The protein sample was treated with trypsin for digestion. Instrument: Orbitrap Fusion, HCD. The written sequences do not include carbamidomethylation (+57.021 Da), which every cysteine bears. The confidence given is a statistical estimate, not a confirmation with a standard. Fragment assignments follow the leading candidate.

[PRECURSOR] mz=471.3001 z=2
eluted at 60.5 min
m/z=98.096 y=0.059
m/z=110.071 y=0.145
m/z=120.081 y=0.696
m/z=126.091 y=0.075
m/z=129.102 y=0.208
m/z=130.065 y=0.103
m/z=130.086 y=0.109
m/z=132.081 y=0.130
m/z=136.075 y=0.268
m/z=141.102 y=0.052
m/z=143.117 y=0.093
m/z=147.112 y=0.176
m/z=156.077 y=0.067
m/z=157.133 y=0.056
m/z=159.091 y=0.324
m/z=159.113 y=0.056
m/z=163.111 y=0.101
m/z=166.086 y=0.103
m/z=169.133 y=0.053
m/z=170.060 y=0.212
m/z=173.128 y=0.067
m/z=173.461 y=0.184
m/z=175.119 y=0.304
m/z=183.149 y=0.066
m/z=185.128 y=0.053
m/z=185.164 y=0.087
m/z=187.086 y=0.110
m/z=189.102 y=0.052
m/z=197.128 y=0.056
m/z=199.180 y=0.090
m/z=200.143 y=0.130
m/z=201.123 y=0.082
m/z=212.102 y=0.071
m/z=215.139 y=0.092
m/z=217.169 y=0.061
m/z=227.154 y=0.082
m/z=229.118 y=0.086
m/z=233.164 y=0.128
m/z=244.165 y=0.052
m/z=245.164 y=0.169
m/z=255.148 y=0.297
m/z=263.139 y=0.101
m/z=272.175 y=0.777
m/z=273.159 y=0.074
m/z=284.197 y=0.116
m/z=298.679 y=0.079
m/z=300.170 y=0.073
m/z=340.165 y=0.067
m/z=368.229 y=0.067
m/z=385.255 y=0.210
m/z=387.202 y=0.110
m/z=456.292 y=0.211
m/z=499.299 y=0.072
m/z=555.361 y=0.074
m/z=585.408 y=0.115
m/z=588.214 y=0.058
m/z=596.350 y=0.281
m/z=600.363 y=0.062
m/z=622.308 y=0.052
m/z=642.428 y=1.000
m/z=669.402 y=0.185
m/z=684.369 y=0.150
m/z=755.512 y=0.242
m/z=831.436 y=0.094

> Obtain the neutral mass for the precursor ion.
By the relation M = (m/z − 1.00728) × 2, M is 940.586 Da.

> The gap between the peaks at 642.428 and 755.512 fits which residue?
The step is 113.084; leucine or isoleucine (L/I) has residue mass 113.084 and matches it.

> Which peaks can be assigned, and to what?
175.119 y1 +R, 585.408 y5, 642.428 y6 +G, 755.512 y7 +I, 300.170 b2 +WI, 272.175 a2, 284.197 internal-IGL, 159.091 W immonium

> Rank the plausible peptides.
WIGLLIAR - high

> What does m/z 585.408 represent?
At m/z 585.408: y5, corresponding to the last 5 residues (LLIAR), charge 1+.

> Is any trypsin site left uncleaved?
No missed cleavages.

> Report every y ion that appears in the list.
y1, y5, y6 and y7.